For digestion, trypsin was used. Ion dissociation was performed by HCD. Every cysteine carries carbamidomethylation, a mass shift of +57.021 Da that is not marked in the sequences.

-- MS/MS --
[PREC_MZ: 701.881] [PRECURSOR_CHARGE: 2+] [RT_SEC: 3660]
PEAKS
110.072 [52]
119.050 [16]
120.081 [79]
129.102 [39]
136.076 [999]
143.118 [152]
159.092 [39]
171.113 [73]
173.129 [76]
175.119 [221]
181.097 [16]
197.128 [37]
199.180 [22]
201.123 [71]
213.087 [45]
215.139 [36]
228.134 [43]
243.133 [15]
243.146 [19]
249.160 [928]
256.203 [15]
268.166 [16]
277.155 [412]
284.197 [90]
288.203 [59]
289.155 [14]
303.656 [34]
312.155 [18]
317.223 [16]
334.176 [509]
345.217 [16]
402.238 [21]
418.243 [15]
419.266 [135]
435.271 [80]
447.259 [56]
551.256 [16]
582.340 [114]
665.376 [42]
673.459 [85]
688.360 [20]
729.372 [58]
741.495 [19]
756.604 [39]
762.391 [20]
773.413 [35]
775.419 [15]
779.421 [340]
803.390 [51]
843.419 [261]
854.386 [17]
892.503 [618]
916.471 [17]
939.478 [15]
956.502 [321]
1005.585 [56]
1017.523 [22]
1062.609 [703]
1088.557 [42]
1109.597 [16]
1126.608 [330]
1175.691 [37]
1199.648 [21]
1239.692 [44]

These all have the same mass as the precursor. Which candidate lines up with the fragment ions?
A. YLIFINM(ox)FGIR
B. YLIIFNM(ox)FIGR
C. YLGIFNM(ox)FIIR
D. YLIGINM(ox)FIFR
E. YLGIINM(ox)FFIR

Answer: E
Match counts for b and y ions: 5 for A, 4 for B, 8 for C, 10 for D and 12 for E.

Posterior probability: 99%
Interpreted peaks:
m/z 120.081: immonium F
m/z 136.076: immonium Y
m/z 143.118: int LG-CO
m/z 171.113: int LG
m/z 175.119: y1
m/z 228.134: int IN
m/z 249.160: a2
m/z 277.155: b2
m/z 284.197: int LGI
m/z 288.203: y2
m/z 334.176: b3
m/z 418.243: y3-NH3
m/z 419.266: a4
m/z 435.271: y3
m/z 447.259: b4
m/z 582.340: y4
m/z 665.376: y5-CH4SO
m/z 729.372: y5
m/z 779.421: y6-CH4SO
m/z 843.419: y6
m/z 892.503: y7-CH4SO
m/z 939.478: y7-NH3
m/z 956.502: y7
m/z 1005.585: y8-CH4SO
m/z 1062.609: y9-CH4SO
m/z 1126.608: y9
m/z 1175.691: y10-CH4SO
m/z 1239.692: y10